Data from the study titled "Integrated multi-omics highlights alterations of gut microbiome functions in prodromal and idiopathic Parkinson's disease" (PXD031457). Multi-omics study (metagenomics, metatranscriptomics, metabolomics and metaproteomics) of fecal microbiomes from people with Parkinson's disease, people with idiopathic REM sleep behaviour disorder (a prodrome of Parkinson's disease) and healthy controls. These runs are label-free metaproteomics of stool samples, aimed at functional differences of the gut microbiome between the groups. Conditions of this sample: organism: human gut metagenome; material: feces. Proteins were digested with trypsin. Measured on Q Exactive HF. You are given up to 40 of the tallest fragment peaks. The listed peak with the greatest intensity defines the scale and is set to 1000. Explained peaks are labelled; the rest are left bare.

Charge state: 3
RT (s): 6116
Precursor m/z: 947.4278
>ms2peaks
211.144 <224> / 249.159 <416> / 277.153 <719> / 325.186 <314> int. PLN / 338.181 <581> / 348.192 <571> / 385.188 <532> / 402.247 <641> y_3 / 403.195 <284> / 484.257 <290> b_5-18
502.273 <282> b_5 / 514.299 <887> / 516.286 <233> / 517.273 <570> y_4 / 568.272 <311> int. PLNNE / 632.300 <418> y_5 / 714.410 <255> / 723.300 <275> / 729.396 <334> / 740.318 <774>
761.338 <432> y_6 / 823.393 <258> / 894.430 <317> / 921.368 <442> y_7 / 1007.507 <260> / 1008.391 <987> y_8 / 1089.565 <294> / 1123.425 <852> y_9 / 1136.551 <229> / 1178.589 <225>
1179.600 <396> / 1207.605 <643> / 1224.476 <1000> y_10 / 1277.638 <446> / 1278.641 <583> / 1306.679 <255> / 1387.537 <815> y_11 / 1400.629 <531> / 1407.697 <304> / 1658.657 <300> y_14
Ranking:
  ALVSMLPLNNEGDVYTDSC[Carbamidomethyl]EDDLNR | highly likely
Modifications: carbamidomethylation on C19
Molecular formula: C117H186N32O46S2
Mass error: -0.9 ppm
Backbone bonds with an ion: 11 of 24
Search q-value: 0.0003
Residues whose order the peaks leave open: A1-M5, L6-E11, G12-V14, L23-R25